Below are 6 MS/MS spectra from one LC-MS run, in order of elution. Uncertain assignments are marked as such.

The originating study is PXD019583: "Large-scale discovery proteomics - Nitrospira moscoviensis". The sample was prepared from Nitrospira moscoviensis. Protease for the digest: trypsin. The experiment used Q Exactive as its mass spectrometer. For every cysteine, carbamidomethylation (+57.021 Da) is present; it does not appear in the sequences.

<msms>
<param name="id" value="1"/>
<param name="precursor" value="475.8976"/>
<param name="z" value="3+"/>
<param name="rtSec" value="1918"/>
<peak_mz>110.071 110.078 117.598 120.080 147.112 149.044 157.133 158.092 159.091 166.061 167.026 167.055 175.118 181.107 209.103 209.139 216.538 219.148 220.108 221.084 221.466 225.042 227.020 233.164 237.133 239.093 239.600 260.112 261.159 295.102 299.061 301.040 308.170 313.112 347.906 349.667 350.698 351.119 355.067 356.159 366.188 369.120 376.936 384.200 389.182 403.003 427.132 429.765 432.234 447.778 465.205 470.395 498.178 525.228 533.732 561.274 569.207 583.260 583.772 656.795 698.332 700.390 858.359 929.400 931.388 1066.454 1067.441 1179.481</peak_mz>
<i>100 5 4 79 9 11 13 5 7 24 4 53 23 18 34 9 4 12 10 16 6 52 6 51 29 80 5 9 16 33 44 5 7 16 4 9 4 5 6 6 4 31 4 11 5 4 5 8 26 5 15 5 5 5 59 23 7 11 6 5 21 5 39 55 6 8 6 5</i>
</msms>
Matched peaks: 110.071 (imm(H)), 120.080 (imm(F)), 533.732 (y8++), 929.400 (y7), 233.164 (a2), 858.359 (y6), 209.103 (HA internal), 237.133 (VH internal), 432.234 (y3), 175.118 (y1), 561.274 (y4), 698.332 (y5), 181.107 (HA-CO internal), 261.159 (b2), 465.205 (y7++), 583.260 (y9++), 384.200 (FVH internal), 209.139 (VH-CO internal), 349.667 (y5++), 1066.454 (y8), 308.170 (VHA internal), 159.091 (imm(W)), 356.159 (y8+++), 656.795 (y10++), 389.182 (y9+++), 158.092 (y1-NH3)
Rank 1: IFVHACHEAWR (prob. 99%)
PTMs: only the fixed ones
Precursor neutral mass: 1424.671 Da

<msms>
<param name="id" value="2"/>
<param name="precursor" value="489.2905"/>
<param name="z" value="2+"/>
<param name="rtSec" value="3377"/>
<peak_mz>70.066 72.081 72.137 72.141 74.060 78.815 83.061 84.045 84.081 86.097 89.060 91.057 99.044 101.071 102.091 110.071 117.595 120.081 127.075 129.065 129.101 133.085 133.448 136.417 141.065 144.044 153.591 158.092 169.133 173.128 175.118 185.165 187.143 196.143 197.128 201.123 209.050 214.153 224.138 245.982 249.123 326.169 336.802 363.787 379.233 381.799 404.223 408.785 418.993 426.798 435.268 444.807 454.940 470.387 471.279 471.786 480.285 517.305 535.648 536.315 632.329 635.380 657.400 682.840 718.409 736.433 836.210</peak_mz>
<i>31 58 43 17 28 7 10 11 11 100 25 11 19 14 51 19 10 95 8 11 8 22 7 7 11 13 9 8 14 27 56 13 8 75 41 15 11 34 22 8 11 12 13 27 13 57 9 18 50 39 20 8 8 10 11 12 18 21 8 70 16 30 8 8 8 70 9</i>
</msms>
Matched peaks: 86.097 (imm(L/I)), 120.081 (imm(F)), 736.433 (y6), 536.315 (y4), 72.081 (imm(V)), 175.118 (y1), 214.153 (a2), 635.380 (y5), 74.060 (imm(T)), 224.138 (b2-H2O), 435.268 (y3), 480.285 (parent-H2O++), 101.071 (a1), 326.169 (b3-NH3), 84.045 (imm(Q-NH3)), 158.092 (y1-NH3)
Rank 1: QLTVTFLR (prob. 99%)
PTMs: none
Precursor neutral mass: 976.566 Da

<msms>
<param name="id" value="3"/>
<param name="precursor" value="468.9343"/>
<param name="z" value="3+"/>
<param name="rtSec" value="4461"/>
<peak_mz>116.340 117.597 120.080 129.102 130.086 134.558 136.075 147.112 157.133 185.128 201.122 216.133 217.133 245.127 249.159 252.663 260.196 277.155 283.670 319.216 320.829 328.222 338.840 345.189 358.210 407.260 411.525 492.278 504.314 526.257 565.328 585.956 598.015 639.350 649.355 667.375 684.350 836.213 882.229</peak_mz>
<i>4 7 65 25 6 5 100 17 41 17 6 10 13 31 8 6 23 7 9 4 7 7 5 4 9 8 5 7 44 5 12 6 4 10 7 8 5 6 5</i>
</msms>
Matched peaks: 136.075 (imm(Y)), 120.080 (imm(F)), 504.314 (y4), 245.127 (PF internal), 129.102 (y1-H2O), 260.196 (y2), 147.112 (y1), 217.133 (PF-CO internal), 216.133 (b2), 639.350 (b5), 358.210 (PFL internal), 667.375 (y5), 249.159 (YI-CO internal), 407.260 (y3), 277.155 (YI internal), 492.278 (b4), 252.663 (y4++), 130.086 (y1-NH3)
Rank 1: SKYIFVYPFLK (prob. 99%)
PTMs: none
Precursor neutral mass: 1403.781 Da

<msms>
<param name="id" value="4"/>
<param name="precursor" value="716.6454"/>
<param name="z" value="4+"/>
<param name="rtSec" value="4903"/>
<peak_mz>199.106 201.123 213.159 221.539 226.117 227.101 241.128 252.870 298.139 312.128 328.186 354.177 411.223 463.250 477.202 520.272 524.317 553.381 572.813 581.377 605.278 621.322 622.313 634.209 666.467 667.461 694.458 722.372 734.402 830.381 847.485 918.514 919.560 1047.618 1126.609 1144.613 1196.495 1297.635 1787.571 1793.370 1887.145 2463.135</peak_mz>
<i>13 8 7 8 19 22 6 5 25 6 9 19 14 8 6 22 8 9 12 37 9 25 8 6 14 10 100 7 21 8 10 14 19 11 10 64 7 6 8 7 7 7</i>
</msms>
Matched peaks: 694.458 (b6), 1144.613 (y11), 581.377 (b5), 298.139 (PEA internal), 621.322 (y6), 227.101 (PE internal), 520.272 (y5), 734.402 (y7), 226.117 (PQ internal), 919.560 (b8), 354.177 (PQQ internal), 666.467 (a6), 411.223 (PEAL internal), 918.514 (y9), 199.106 (PE-CO internal), 572.813 (y11++), 1047.618 (b9), 1126.609 (y11-H2O), 847.485 (y8), 553.381 (a5), 463.250 (y4), 524.317 (b9++), 241.128 (b2-NH3)
Rank 1: TRPIILPQQFGGSQPVPEALLTGSQTK (prob. 90%)
PTMs: none
Precursor neutral mass: 2862.552 Da

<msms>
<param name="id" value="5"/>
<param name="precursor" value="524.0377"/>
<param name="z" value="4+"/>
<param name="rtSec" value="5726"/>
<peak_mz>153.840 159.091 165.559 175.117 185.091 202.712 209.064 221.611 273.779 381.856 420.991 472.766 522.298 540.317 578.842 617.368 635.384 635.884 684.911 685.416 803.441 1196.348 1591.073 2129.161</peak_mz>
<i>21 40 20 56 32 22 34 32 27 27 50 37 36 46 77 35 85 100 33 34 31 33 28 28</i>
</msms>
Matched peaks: 635.884 (y11++ iso1), 635.384 (y11++), 578.842 (y10++), 175.117 (y1), 472.766 (y8++), 522.298 (y9++), 685.416 (y12++ iso1), 684.911 (y12++)
Rank 1: ETDLEHVILVLNTIRGDR (prob. 90%)
PTMs: none
Precursor neutral mass: 2092.122 Da

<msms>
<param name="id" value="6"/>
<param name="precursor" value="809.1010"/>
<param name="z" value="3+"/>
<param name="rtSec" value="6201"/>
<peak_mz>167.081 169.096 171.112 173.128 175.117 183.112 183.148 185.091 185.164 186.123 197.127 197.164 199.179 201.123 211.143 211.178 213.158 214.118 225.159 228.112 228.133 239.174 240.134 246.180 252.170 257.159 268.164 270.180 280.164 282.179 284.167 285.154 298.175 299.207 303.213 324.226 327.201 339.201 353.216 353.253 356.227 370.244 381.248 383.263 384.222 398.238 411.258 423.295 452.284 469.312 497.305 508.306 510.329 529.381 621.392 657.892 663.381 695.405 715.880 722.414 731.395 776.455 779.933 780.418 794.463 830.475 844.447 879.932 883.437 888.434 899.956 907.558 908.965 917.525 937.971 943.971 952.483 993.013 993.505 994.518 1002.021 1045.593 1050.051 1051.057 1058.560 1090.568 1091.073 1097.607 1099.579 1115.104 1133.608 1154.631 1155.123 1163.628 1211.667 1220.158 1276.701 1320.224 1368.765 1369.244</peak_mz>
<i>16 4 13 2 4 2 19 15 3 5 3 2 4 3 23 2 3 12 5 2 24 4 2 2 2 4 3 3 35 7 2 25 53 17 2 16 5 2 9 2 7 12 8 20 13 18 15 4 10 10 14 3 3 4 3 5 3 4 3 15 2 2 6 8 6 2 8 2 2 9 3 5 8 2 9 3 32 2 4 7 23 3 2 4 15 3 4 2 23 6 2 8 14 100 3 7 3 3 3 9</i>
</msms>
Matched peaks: 1058.560 (b11), 888.434 (b9), 1211.667 (y12), 1097.607 (y11), 731.395 (y7), 830.475 (y8), 246.180 (y2)
Rank 1: EAFGVALEALGGVNPAVVALDADVK (prob. 60%)
Precursor neutral mass: 2424.281 Da